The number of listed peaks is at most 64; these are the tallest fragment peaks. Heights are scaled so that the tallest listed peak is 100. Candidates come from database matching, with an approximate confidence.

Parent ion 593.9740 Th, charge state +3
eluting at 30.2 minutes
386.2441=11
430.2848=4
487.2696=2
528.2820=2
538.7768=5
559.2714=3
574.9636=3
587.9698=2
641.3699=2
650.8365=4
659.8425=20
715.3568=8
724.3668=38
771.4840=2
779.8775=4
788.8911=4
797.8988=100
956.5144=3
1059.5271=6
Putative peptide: GKFEELCSDLLDRVR (confidence 0.99)
Calculated mass: 1778.8985 Da | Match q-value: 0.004 | Neutral mass: 1778.900 Da | Stretches of unproven order: E5-L6, S8-D9, L10-D12, R13-R15
Fragment annotation: y3 430.2848 | y6 771.4840 | y6²⁺ 386.2441 | y8²⁺ 487.2696 | y9²⁺ 538.7768 | y11²⁺ 659.8425 | y12²⁺ 724.3668 | y13²⁺ 797.8988 | y14³⁺ 574.9636 | y4-NH3 528.2820 | y5-NH3 641.3699 | y8-NH3 956.5144 | y9-NH3 1059.5271 | y11-H2O²⁺ 650.8365 | y12-H2O²⁺ 715.3568 | y13-H2O²⁺ 788.8911 | precursor-H2O³⁺ 587.9698

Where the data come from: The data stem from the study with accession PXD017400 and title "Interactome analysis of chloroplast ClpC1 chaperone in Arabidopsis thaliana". The sample originates from Arabidopsis thaliana. The sample: material: rosette leaf, StrepTactin affinity eluate. Peptides were produced with trypsin as the protease. The instrument in this experiment was Q Exactive.